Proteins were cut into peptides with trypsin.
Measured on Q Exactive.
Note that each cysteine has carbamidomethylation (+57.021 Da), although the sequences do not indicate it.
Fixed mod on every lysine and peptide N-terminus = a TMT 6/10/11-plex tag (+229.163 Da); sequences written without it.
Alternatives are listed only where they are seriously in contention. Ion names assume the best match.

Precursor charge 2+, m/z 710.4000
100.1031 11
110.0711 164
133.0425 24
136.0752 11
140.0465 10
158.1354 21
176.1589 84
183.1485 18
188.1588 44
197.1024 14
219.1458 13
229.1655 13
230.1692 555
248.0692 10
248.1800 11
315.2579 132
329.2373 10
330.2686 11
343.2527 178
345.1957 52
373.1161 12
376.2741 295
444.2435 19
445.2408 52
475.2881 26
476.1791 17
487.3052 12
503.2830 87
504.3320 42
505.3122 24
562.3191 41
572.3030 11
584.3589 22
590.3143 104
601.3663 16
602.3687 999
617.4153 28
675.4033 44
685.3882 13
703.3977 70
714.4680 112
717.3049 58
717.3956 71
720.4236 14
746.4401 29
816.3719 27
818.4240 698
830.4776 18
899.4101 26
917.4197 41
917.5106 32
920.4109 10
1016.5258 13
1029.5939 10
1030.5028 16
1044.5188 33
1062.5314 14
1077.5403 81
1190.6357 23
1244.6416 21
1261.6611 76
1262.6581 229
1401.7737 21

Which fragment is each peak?
376.2741: y1 +K
505.3122: y2 +E
602.3687: y3 +P
717.3956: y4 +D
830.4776: y5 +I
917.5106: y6 +S
1077.5403: y7 +C
343.2527: b1 +I
503.2830: b2 +C
590.3143: b3 +S
703.3977: b4 +I
818.4240: b5 +D
1044.5188: b7 +PE
487.3052: y2-18
584.3589: y3-18
572.3030: b3-18
685.3882: b4-18
315.2579: a1
475.2881: a2
562.3191: a3
675.4033: a4
1016.5258: a7
248.0692: int CS
476.1791: int CSID
133.0425: immonium C(cam)
230.1692: tag ion

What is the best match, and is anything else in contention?
- ICSIDPEK (confidence 0.99)

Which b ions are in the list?
b1, b2, b3, b4, b5 and b7.

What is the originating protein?
UspA domain-containing protein (NEMVEDRAFT_v1g244537, A7SDN9), residues 92 to 99.

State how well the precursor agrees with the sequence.
Theoretical m/z 710.3995; mass error +0.7 ppm.